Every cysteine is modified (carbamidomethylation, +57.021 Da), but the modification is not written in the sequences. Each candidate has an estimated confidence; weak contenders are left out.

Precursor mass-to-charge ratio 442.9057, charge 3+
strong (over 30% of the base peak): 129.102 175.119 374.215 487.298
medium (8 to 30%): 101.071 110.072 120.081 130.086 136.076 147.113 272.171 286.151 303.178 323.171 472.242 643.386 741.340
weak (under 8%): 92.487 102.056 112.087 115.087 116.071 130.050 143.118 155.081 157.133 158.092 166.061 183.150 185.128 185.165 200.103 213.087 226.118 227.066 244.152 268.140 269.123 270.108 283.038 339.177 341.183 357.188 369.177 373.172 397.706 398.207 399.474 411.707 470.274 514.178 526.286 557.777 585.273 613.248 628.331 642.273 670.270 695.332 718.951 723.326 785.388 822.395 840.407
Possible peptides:
  VKEDPDGVIAQR - good, 95%
PTMs: none; Backbone bonds with an ion: 7 of 11; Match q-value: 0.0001; From protein: Heterogeneous nuclear ribonucleoprotein M (HNRNPM, A0A671YYM3); Protein positions: 144-155; Taxon: Sparus aurata; Order taken from the database: V1-D4, P5-D6
Peak assignments:
- 175.119: y1
- 303.178: y2
- 374.215: y3
- 487.298: y4
- 244.152: y4++
- 643.386: y6
- 472.242: b4
- 741.340: b7
- 840.407: b8
- 158.092: y1-NH3
- 286.151: y2-NH3
- 357.188: y3-NH3
- 470.274: y4-NH3
- 723.326: b7-H2O
- 822.395: b8-H2O
- 411.707: b8-H2O++
- 157.133: internal IA-CO
- 185.128: internal IA
- 200.103: internal AQ
- 213.087: internal DP
- 270.108: internal PDG
- 369.177: internal PDGV
- 373.172: internal KED
- 101.071: Imm-Q
- 102.056: Imm-E
- 112.087: Imm-R-NH3

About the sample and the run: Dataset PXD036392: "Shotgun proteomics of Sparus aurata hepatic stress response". Sample source (organism): Sparus aurata. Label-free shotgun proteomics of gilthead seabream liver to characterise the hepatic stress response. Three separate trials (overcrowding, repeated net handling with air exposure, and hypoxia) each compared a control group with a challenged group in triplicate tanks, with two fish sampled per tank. Sample conditions: material: liver; trial: overcrowding; time: 54 days. Digestion of the proteins employed trypsin. Source instrument: Q Exactive.